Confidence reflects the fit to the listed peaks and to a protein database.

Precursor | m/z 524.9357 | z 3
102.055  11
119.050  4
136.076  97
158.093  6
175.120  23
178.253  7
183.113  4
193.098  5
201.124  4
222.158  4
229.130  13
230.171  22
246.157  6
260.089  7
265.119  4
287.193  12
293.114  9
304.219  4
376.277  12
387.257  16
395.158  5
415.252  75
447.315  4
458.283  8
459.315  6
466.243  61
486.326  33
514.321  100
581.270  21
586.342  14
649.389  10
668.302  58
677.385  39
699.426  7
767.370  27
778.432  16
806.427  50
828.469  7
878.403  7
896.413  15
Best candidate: (tmt)-GQVYEVSDGYAR
Estimated probability: 99%
Other possibilities: none
Chemical formula: C66[13C]4H106N17[15N]O23
Calculated monoisotopic mass: 1571.7783 Da
Error: +4.4 ppm
Backbone bonds with an ion: 10 of 11
Protein match: Large ribosomal subunit protein bL9 (rplI, B8G0I9)
Protein positions: 16-27
Peak annotations: immonium E (102.06) | immonium Y (136.08) | y1-NH3 (158.09) | y1 (175.12) | y2-NH3 (229.13) | tag ion (230.17) | y2 (246.16) | int SDG (260.09) | int YE-CO (265.12) | b1 (287.19) | int YE (293.11) | a2 (387.26) | b2 (415.25) | y4 (466.24) | a3 (486.33) | b3 (514.32) | y5 (581.27) | a4 (649.39) | y6 (668.30) | b4 (677.39) | y7 (767.37) | a5 (778.43) | b5 (806.43) | y8-H2O (878.40) | y8 (896.41)

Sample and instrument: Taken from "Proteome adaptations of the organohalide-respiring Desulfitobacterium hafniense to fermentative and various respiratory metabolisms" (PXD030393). Sample source (organism): Desulfitobacterium hafniense DCB-2. Experimental condition: strain: DCB-2; material: cells; extract: OFF-Gel peptide fraction; fraction: 02. Proteins were proteolysed with trypsin. Data were collected with HCD fragmentation on Orbitrap Fusion Lumos.